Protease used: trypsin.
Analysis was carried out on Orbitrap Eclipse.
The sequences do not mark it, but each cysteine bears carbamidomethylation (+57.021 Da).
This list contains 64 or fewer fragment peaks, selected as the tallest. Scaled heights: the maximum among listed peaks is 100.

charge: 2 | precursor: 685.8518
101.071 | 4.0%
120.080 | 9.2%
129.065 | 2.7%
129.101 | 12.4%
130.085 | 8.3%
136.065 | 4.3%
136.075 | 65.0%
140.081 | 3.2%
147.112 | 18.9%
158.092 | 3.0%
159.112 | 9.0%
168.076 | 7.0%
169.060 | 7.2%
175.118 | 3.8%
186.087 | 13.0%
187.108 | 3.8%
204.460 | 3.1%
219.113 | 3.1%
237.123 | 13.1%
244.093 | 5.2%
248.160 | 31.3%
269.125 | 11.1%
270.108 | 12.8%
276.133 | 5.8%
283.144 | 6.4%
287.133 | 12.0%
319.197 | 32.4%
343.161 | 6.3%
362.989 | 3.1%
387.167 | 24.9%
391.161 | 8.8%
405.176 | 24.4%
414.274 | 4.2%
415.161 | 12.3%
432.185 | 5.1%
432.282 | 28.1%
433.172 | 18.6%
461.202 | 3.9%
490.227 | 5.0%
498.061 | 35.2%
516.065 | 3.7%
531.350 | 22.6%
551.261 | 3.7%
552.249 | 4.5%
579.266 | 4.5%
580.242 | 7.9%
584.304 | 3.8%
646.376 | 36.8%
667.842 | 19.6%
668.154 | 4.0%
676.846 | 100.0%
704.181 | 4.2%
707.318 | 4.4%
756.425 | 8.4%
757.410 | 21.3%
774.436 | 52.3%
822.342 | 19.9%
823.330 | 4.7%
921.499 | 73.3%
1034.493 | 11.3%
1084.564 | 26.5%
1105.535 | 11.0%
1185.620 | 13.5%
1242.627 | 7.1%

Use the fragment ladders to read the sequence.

For the precursor at m/z 685.8518 in charge state 2+, the neutral mass is 1369.689 Da.

The y-ion series, read from the C-terminus, with a start of 19.018 (water plus a proton):
y1 147.112: +128.094 = K
y2 248.160: +101.048 = T
y3 319.197: +71.037 = A
y4 432.282: +113.085 = L/I
y5 531.350: +99.068 = V
y6 646.376: +115.026 = D
y7 774.436: +128.060 = Q
y8 921.499: +147.063 = F
y9 1084.564: +163.065 = Y
y10 1185.620: +101.056 = T
y11 1242.627: +57.007 = G
MH+ exceeds the last y ion by 128.07, corresponding to Q

We read the b series from the N-terminus, starting from a proton (1.007):
b2 186.087: +185.080 = a gap that fits A + N, or G + Q (order open)
b3 287.133: +101.046 = T

matched_peptide = QGTYFQDVLATK; calculated_mass = 1369.688 Da. Telling L from I takes more than these masses.

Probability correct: 0.99
Interpreted peaks: prec-H2O²⁺ = 676.846 | y8 = 921.499 | imm(Y) = 136.075 | y7 = 774.436 | y6 = 646.376 | y3 = 319.197 | y2 = 248.160 | y4 = 432.282 | y9 = 1084.564 | y5 = 531.350 | y7-NH3 = 757.410 | b7-H2O = 822.342 | y1 = 147.112 | b4-NH3 = 433.172 | y10 = 1185.620 | b2 = 186.087 | b3-NH3 = 270.108 | y1-H2O = 129.101 | b3 = 287.133 | b9-H2O = 1034.493 | b3-H2O = 269.125 | b10-H2O = 1105.535 | imm(F) = 120.080 | FQD internal = 391.161 | y7-H2O = 756.425 | y1-NH3 = 130.085 | b5-NH3 = 580.242 | b2-NH3 = 169.060 | y11 = 1242.627 | b2-H2O = 168.076 | QDV internal = 343.161 | FQ internal = 276.133 | QD internal = 244.093 | b4-H2O = 432.185 | FQDV internal = 490.227 | b7-NH3 = 823.330 | b6-H2O = 707.318 | y4-H2O = 414.274 | a1 = 101.071 | y10-H2O²⁺ = 584.304 | a2 = 158.092